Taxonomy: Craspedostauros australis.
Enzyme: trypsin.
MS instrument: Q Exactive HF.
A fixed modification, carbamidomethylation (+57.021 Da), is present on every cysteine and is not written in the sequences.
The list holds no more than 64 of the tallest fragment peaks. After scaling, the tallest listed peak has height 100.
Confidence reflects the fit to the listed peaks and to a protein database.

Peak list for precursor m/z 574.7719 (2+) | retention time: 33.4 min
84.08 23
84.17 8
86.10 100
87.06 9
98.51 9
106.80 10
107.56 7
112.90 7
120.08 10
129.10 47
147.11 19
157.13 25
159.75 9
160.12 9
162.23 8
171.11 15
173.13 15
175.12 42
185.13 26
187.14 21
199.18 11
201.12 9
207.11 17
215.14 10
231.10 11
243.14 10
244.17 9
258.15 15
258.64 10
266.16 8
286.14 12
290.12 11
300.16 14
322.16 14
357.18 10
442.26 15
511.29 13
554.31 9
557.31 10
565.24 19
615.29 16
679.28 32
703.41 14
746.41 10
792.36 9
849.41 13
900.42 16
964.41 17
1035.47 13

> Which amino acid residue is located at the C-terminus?
Arginine (R).

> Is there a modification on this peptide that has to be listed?
Yes, namely oxidation on M10.

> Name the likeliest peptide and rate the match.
{"LADGLNGADM[+15.9949]R": 0.99}

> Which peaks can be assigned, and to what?
86.10 = immonium L/I; 175.12 = y1; 679.28 = y6; 185.13 = b2; 157.13 = a2; 565.24 = y5; 964.41 = y9; 900.42 = y9-CH4SO; 615.29 = y6-CH4SO; 171.11 = GL internal; 322.16 = y2; 300.16 = b3; 849.41 = y8; 286.14 = DGL internal; 357.18 = b4; 792.36 = y7; 87.06 = immonium N

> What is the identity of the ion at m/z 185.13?
The peak at m/z 185.13 is b2: the first 2 residues (LA), charge 1+.

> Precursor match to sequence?
m/z (calc) = 574.7719; error = +0.1 ppm.